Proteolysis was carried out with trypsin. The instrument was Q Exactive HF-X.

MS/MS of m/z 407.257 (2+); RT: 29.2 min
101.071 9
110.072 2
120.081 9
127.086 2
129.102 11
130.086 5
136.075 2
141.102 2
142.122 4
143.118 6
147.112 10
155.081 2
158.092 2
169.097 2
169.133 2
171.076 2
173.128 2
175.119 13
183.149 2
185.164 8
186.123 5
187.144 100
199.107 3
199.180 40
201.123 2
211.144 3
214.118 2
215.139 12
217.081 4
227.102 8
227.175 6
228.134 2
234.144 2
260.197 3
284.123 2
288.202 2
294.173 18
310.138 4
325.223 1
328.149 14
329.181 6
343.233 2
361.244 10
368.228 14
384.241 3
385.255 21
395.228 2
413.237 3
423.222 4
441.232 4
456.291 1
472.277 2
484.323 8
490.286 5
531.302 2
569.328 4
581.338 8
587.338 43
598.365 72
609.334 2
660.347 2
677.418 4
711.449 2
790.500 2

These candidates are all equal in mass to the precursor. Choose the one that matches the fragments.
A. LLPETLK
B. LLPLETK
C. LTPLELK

Option A. Match counts for b and y ions: 7 for A, 5 for B and 3 for C.

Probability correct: 99%
Peaks accounted for:
y5+ 587.338
a2+ 199.180
y5++ 294.173
PET internal 328.149
y1-H2O+ 129.102
y3+ 361.244
y1+ 147.112
b2+ 227.175
y4+ 490.286
y1-NH3+ 130.086
LPET internal 441.232
PET-H2O internal 310.138
y5-H2O+ 569.328
y2+ 260.197
y4-H2O+ 472.277
y3-H2O+ 343.233